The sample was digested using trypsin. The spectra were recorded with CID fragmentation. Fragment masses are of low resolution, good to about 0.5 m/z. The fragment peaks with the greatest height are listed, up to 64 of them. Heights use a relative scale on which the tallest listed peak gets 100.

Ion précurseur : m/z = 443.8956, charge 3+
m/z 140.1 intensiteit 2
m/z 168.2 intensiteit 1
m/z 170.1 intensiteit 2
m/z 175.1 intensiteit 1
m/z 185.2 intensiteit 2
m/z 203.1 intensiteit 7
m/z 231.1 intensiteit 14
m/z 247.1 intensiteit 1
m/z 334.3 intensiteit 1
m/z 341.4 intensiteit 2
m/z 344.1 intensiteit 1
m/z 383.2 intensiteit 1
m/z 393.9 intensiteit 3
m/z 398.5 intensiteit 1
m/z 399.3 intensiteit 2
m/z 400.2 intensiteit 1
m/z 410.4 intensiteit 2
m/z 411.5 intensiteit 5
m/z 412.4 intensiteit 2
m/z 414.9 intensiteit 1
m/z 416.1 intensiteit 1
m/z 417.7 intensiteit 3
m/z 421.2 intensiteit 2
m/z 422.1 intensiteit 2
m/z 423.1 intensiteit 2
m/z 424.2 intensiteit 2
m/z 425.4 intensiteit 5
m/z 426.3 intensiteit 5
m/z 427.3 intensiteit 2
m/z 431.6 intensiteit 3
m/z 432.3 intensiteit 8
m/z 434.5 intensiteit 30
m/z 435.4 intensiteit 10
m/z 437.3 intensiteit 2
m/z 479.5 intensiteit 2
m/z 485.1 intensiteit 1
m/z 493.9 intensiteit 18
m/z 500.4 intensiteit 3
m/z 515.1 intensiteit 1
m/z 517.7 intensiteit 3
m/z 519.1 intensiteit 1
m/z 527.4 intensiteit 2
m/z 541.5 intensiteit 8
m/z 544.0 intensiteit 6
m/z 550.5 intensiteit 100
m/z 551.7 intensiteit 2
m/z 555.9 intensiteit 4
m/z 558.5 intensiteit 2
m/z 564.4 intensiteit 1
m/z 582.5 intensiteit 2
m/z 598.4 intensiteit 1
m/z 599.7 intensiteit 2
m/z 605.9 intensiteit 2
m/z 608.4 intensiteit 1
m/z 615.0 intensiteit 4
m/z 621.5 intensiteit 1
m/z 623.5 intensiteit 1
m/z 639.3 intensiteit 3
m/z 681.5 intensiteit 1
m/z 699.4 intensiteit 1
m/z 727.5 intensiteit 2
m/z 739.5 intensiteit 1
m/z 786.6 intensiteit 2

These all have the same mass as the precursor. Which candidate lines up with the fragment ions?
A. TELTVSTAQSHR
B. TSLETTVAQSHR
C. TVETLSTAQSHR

TELTVSTAQSHR, choice A. b and y ions matched in the spectrum: 13 for A, 7 for B and 11 for C.

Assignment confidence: 99%
Marked peaks: 203.1 a_2+; 231.1 b_2+; 399.3 y_3+; 434.5 y_8-H2O++; 493.9 y_9++; 527.4 y_4+; 550.5 y_10++; 615.0 y_11++